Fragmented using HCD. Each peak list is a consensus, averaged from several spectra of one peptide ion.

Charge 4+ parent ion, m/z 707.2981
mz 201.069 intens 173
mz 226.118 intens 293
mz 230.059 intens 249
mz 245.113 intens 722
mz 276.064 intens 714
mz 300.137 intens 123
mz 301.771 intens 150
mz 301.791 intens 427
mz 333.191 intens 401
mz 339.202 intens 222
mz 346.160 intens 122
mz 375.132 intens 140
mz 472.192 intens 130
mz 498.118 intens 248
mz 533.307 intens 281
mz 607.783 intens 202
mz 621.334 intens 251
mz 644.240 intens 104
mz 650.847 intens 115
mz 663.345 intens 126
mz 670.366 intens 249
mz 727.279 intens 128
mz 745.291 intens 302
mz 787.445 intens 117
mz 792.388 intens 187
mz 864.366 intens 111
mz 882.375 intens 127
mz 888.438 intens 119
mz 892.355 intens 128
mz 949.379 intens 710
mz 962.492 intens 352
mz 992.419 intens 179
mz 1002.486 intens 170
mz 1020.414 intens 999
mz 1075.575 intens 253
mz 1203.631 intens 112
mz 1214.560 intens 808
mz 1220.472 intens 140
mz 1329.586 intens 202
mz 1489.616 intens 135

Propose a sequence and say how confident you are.
NGYHGDTFGAMSVC[+57.0215]DPDNSMHSLWK (99%)

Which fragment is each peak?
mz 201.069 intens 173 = ?
mz 226.118 intens 293 = ?
mz 230.059 intens 249 = ?
mz 245.113 intens 722 = ?
mz 276.064 intens 714 = int. C[+57.0215]D
mz 300.137 intens 123 = ?
mz 301.771 intens 150 = ?
mz 301.791 intens 427 = ?
mz 333.191 intens 401 = y2
mz 339.202 intens 222 = ?
mz 346.160 intens 122 = ?
mz 375.132 intens 140 = int. VC[+57.0215]D
mz 472.192 intens 130 = b4
mz 498.118 intens 248 = ?
mz 533.307 intens 281 = y4
mz 607.783 intens 202 = y10++
mz 621.334 intens 251 = ?
mz 644.240 intens 104 = b6
mz 650.847 intens 115 = ?
mz 663.345 intens 126 = ?
mz 670.366 intens 249 = y5
mz 727.279 intens 128 = b7-H2O
mz 745.291 intens 302 = b7
mz 787.445 intens 117 = ?
mz 792.388 intens 187 = ?
mz 864.366 intens 111 = a8
mz 882.375 intens 127 = ?
mz 888.438 intens 119 = y7
mz 892.355 intens 128 = b8
mz 949.379 intens 710 = b9
mz 962.492 intens 352 = ?
mz 992.419 intens 179 = a10
mz 1002.486 intens 170 = y8
mz 1020.414 intens 999 = b10
mz 1075.575 intens 253 = ?
mz 1203.631 intens 112 = ?
mz 1214.560 intens 808 = y10
mz 1220.472 intens 140 = b12-H2O
mz 1329.586 intens 202 = y11
mz 1489.616 intens 135 = y12

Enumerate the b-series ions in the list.
b4, b6, b7, b8, b9 and b10.

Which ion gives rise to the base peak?
What appears at m/z 1020.414 is b10, namely the first 10 residues (NGYHGDTFGA), charge 1+.

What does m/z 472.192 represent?
The ion observed at m/z 472.192 is b4. It represents the first 4 residues (NGYH), charge 1+.